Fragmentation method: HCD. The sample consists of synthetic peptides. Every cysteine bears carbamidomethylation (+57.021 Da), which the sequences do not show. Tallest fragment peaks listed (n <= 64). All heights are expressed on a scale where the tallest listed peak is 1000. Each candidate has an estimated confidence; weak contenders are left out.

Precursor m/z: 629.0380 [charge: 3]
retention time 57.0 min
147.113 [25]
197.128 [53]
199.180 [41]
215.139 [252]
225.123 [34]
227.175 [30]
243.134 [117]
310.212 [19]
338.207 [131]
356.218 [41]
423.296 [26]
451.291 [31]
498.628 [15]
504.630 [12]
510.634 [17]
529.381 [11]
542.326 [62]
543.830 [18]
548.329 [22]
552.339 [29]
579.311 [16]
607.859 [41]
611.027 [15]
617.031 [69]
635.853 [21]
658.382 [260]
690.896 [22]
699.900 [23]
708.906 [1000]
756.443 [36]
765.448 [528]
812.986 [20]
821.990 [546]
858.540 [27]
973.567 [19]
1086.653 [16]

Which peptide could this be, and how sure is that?
EILLTTQLDSLERLIK
Confidence: 0.99
Also possible: n/a

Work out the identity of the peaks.
ion	m/z
y1	147.11
internal-IL-CO	199.18
a2	215.14
b2-H2O	225.12
internal-IL	227.18
b2	243.13
b3-H2O	338.21
b3	356.22
b4-H2O	451.29
y13+++	510.63
y4	529.38
y9++	543.83
y14+++	548.33
b5-H2O	552.34
y10++	607.86
y11++	658.38
y12-H2O++	699.90
y12++	708.91
y13-H2O++	756.44
y13++	765.45
y14-H2O++	812.99
y14++	821.99
y7	858.54
y8	973.57
y9	1086.65